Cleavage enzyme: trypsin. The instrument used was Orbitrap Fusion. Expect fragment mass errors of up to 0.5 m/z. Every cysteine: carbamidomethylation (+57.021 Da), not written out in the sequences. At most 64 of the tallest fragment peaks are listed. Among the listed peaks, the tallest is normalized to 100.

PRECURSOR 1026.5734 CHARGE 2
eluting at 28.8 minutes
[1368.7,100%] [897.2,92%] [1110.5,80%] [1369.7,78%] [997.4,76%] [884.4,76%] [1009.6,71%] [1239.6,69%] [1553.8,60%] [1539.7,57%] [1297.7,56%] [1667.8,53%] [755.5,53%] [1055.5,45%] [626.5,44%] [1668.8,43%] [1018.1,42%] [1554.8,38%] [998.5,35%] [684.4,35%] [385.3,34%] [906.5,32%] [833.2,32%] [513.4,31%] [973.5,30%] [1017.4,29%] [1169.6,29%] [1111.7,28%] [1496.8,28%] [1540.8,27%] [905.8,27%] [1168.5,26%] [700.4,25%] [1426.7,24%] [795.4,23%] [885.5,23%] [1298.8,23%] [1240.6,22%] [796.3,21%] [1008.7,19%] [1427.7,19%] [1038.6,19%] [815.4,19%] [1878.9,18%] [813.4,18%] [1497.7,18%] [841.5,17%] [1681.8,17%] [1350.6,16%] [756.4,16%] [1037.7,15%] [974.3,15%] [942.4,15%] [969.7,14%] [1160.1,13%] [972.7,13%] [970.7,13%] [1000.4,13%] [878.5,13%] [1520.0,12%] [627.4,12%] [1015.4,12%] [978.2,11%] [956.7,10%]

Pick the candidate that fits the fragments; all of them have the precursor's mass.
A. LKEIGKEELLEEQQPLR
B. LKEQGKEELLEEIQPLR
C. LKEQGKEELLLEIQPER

LKEQGKEELLEEIQPLR (B). b and y ions matched in the spectrum: 10 for A, 24 for B and 16 for C.

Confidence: near certain
Labelled peaks:
385.3 y3
513.4 y4
626.5 y5
627.4 y5 isotope
684.4 b6
755.5 y6
756.4 y6 isotope
795.4 b7-H2O
813.4 b7
841.5 y14++
884.4 y7
885.5 y7 isotope
905.8 y15++
942.4 b8
997.4 y8
998.5 y8 isotope
1017.4 prec-H2O++
1055.5 b9
1110.5 y9
1111.7 y9 isotope
1168.5 b10
1239.6 y10
1240.6 y10 isotope
1297.7 b11
1298.8 b11 isotope
1350.6 y11-H2O
1368.7 y11
1369.7 y11 isotope
1426.7 b12
1427.7 b12 isotope
1496.8 y12
1497.7 y12 isotope
1539.7 b13
1540.8 b13 isotope
1553.8 y13
1554.8 y13 isotope
1667.8 b14
1668.8 b14 isotope
1681.8 y14